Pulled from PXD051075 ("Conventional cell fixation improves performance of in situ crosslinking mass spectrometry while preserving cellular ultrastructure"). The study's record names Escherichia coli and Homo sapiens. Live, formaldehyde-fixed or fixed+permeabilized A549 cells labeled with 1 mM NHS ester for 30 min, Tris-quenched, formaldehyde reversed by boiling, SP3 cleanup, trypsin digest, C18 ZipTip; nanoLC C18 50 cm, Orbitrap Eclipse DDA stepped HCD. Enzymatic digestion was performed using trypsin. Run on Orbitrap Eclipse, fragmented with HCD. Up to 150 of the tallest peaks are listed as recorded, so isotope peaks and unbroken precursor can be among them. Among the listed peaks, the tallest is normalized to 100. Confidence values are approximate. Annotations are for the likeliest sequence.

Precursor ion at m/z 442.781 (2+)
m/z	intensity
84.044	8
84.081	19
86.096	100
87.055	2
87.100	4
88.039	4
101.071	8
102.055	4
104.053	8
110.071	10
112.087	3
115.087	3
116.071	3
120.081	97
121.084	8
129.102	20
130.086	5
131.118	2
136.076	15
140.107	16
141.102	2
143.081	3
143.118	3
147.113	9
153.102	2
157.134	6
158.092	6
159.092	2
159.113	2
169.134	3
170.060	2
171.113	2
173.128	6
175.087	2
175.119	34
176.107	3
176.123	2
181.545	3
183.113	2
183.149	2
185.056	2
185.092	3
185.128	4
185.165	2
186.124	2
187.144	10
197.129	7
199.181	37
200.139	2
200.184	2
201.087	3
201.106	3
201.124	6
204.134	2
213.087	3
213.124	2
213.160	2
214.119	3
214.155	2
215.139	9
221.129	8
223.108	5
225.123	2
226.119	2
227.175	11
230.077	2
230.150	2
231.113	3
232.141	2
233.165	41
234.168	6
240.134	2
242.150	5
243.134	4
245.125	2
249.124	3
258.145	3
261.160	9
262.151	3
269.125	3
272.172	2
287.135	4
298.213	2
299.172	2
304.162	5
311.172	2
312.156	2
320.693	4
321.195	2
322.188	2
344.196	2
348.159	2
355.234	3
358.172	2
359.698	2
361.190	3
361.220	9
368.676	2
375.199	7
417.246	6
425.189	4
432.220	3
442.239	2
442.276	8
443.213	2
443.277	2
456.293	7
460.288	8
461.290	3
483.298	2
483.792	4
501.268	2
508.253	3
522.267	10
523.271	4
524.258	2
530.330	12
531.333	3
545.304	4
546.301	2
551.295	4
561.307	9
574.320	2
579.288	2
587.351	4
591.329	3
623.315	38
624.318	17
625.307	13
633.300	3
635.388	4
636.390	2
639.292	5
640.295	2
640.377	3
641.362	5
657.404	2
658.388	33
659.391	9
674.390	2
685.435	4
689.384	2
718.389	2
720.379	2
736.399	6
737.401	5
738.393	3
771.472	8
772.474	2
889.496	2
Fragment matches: y1 (175.119), y2 (304.162), y3 (417.246), y4 (530.330), y5 (658.388), y6 (771.472), b2 (227.175), b3 (355.234), y1-NH3 (158.092), y2-NH3 (287.135), y5-H2O (640.377), y5-NH3 (641.362), y5-H2O++ (320.693), a2 (199.181), immonium E-H2O (84.044), immonium L/I (86.096), immonium Q (101.071), immonium E (102.055), immonium R-NH3 (112.087), immonium L/I isotope (87.100), y1 isotope (176.123), a2 isotope (200.184), y5-H2O++ isotope (321.195), y4 isotope (531.333), y5 isotope (659.391), y6 isotope (772.474)
Putative peptide: LLQIIER - probable
Elemental formula: C40H73N11O11; Calculated monoisotopic mass: 883.5491 Da; Intensity explained: 32%; Bonds covered: 6 of 6; Precursor neutral mass: 883.547 Da